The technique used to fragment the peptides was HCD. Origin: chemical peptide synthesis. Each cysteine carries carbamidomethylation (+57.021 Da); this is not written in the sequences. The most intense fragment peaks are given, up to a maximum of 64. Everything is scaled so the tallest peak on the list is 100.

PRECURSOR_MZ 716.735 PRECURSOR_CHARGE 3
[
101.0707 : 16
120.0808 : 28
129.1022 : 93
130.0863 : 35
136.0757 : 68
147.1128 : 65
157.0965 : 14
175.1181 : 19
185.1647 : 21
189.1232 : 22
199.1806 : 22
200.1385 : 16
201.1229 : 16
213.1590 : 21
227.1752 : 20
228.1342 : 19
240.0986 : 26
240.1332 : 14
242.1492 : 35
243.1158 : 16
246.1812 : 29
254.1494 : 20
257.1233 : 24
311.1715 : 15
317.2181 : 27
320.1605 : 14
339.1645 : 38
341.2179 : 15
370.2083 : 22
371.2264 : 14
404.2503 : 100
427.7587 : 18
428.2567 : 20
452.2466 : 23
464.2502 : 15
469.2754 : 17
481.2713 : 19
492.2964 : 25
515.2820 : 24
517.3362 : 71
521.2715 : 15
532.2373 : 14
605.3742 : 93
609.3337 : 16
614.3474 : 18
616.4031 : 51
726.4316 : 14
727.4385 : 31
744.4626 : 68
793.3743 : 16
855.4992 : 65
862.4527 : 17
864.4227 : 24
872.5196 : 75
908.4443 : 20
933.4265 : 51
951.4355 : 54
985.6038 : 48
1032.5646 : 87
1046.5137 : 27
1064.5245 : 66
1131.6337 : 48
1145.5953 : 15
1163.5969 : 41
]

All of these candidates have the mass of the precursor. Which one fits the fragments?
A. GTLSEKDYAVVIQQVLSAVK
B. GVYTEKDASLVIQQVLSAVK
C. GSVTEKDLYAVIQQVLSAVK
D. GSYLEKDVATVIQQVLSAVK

Best fit: B
Match counts for b and y ions: 11 for A, 15 for B, 11 for C and 12 for D.

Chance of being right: 99%
Marked peaks: y1+ (147.1128), y2+ (246.1812), y3+ (317.2181), y4+ (404.2503), y5+ (517.3362), y6+ (616.4031), y7+ (744.4626), y8+ (872.5196), y9+ (985.6038), b2+ (157.0965), b3+ (320.1605), b7+ (793.3743), b9+ (951.4355), b10+ (1064.5245), b11+ (1163.5969), y1-NH3+ (130.0863), y7-NH3+ (727.4385), y8-NH3+ (855.4992), y8-H2O++ (427.7587), b5-H2O+ (532.2373), b9-H2O+ (933.4265), b10-H2O+ (1046.5137), a2+ (129.1022), int LV-CO (185.1647), int QV-CO (200.1385), int SL (201.1229), int LV (213.1590), int QV (228.1342), int IQ (242.1492), int QQ (257.1233), int VIQ (341.2179), int IQQ (370.2083), int ASLV (371.2264), int VIQQ (469.2754), immonium Q (101.0707), immonium Y (136.0757), y8-H2O++ iso1 (428.2567)